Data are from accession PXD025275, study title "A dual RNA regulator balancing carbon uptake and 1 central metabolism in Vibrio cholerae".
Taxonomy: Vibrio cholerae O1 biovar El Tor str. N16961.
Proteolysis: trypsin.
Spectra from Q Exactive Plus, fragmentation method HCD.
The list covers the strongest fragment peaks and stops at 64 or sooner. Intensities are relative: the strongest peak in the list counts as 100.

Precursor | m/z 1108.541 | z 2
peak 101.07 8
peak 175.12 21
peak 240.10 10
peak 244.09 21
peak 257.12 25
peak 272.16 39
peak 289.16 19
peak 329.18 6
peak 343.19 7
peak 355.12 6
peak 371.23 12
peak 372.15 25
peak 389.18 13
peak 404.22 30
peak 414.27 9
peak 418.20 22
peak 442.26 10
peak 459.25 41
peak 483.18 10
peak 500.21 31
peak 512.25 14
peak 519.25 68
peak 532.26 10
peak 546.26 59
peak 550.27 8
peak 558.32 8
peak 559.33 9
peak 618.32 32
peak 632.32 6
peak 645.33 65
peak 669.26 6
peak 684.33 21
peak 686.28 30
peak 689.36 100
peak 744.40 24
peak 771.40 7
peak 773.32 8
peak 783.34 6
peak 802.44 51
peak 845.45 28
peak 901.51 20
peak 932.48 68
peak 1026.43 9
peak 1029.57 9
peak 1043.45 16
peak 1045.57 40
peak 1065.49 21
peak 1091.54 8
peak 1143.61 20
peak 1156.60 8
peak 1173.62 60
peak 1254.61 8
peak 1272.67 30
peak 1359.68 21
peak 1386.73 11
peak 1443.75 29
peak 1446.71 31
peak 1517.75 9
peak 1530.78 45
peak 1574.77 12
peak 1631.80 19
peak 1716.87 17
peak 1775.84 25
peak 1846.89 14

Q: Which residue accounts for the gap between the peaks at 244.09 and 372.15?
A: For a gap of 128.06, the match is glutamine (Q), with residue mass 128.06.

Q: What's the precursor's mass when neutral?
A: Take the m/z, subtract 1.00728, multiply what remains by 2, and you get 2215.067 Da.

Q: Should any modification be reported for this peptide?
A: No, none to report.

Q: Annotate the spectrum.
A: 175.12 y1 +R; 289.16 y2 +N; 418.20 y3 +E; 546.26 y4 +Q; 645.33 y5 +V; 744.40 y6 +V; 845.45 y7 +T; 932.48 y8 +S; 1045.57 y9 +L; 1173.62 y10 +Q; 1386.73 y12 +NV; 1443.75 y13 +G; 1530.78 y14 +S; 1716.87 y15 +W; 244.09 b2 +DQ; 372.15 b3 +Q; 500.21 b4 +Q; 686.28 b5 +W; 773.32 b6 +S; 1043.45 b9 +GNV; 1156.60 y10-17; 355.12 b3-17; 483.18 b4-17; 669.26 b5-17; 1026.43 b9-17; 257.12 internal QQ; 329.18 internal QLS; 101.07 Q immonium

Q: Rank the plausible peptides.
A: DQQQWSGNVQLSTVVQENR
Conf.: confident, 99%
Also possible: none close

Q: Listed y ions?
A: y1, y2, y3, y4, y5, y6, y7, y8, y9, y10, y12, y13, y14 and y15.